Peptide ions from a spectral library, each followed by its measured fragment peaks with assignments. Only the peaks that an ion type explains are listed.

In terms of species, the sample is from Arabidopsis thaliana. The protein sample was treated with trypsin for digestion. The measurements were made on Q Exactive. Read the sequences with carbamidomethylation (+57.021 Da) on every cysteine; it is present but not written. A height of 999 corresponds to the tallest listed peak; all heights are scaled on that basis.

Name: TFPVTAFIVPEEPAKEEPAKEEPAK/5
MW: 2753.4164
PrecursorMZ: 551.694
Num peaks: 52
120.082 699 F immonium
129.103 244 y1-H2O
130.087 81 y1-NH3
147.114 142 y1
169.134 249 internal PV-CO
185.166 227 internal IV-CO
197.130 134 internal PV
199.109 250 internal PE-CO
200.140 70 y2-H2O
213.160 83 internal IV
221.130 732 a2
227.104 328 internal PE
233.166 113 internal FI-CO
249.124 141 b2
261.161 98 internal FI
297.192 102 y3-H2O
298.179 86 y3-NH3
315.204 272 y3
320.163 84 internal TAF
356.147 314 internal PEE
369.218 117 internal PVTA
426.234 90 y4-H2O
435.243 199 y8++
444.246 62 y4
490.759 60 y9-H2O++
516.284 243 internal PVTAF
524.241 78 internal PEEPA
555.280 170 y5-H2O
573.292 74 y5
593.635 999 y16+++
599.324 180 b6-H2O
617.332 101 b6
626.658 97 y17+++
626.994 123 y17+++ 13C
629.369 163 internal PVTAFI
701.380 69 y6
712.379 464 y13++
746.395 106 b7-H2O
764.395 124 b7
767.895 181 y14-H2O++
772.417 55 y7
776.901 185 y14++
832.411 64 y15-H2O++
841.424 172 y15++
859.466 51 b8-H2O
869.477 276 y8
880.935 77 y16-H2O++
889.949 525 y16++
939.473 54 y17++
998.511 59 y9
1109.544 89 y10-H2O
1127.553 79 y10
Reliability: confident

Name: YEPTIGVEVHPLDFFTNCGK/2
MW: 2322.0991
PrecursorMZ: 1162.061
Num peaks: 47
120.082 80 F immonium
129.103 121 y1-H2O
136.076 165 Y immonium
147.113 51 y1
171.114 86 internal IG
181.098 234 internal PT-H2O
199.109 197 internal PT
204.136 105 y2
265.119 195 a2
293.114 258 b2
294.182 212 internal PTI-H2O
312.193 90 internal PTI
364.167 239 y3
369.214 111 internal PTIG
461.183 55 y4-NH3
468.287 82 internal PTIGV
473.209 115 b4-H2O
478.209 158 y4
491.216 84 b4
586.294 68 b5-H2O
597.329 154 internal PTIGVE
604.299 56 b5
661.323 52 b6
726.324 147 y6
760.385 58 b7
860.417 105 y15++
873.398 287 y7
889.433 65 b8
916.963 84 y16++
988.438 125 y8
1006.997 60 y18-H2O++
1007.502 108 y18-NH3++
1016.010 567 y18++
1101.508 66 y9
1107.555 56 b10-H2O
1125.567 196 b10
1180.545 55 y10-H2O
1181.547 114 y10-NH3
1198.563 999 y10
1317.617 110 y11-H2O
1335.621 392 y11
1434.687 161 y12
1545.717 58 y13-H2O
1563.735 217 y13
1662.805 91 y14
1702.795 64 y15-NH3
1719.825 360 y15
Reliability: confident